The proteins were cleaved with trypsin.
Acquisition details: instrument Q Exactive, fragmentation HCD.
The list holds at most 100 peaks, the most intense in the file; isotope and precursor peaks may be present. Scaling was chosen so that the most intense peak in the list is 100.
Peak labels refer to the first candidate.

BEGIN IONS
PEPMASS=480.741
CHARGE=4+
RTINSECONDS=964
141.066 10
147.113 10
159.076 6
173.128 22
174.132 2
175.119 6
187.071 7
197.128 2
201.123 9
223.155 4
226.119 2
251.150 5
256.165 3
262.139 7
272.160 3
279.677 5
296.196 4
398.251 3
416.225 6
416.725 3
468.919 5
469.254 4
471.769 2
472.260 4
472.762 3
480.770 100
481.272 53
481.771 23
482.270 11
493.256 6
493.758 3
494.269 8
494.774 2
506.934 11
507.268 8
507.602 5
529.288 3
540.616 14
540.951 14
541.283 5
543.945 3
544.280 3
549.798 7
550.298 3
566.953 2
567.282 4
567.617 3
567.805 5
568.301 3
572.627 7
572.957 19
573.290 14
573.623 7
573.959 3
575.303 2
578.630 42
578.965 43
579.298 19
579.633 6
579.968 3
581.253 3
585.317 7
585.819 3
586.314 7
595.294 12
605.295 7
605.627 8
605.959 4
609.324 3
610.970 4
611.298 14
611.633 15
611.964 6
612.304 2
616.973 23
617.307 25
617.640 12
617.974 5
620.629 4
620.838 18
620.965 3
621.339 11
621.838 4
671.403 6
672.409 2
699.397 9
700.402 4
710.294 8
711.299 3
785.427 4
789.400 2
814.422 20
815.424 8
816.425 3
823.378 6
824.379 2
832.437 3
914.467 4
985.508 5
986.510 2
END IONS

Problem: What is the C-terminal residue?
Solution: Arginine, R.

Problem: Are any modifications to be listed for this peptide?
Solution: Nope.

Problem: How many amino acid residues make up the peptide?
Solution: A total of 17 residues.

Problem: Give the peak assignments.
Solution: y1 +R (175.119), y4++ +INR (279.677), y7++ +GSE (416.225), y9++ +GV (494.269), y10++ +F (567.805), y12+++ +NR (468.919), y13+++ +N (506.934), y14+++ +T (540.616), y15+++ +N (578.630), y16+++ +D (616.973), b2 +AD (187.071), y7-NH3 (814.422), a2 (159.076), y7++ iso1 (416.725), y12+++ iso1 (469.254), y9++ iso1 (494.774), y13+++ iso1 (507.268), y13+++ iso2 (507.602), y14+++ iso1 (540.951), y14+++ iso2 (541.283), y15+++ iso1 (578.965), y15+++ iso2 (579.298), y15+++ iso3 (579.633), y16+++ iso1 (617.307), y16+++ iso2 (617.640), y16+++ iso3 (617.974), y7-NH3 iso1 (815.424), y7-NH3 iso2 (816.425)

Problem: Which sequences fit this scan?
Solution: ADNTNNRFGVGSEINRR
Conf.: 0.99
Likely also present: RLQMGLDK/2 at m/z 480.77, with y1 (147.113), y2 (262.139), b3 (398.251), b4 (529.288), b5 (586.314), b6 (699.397)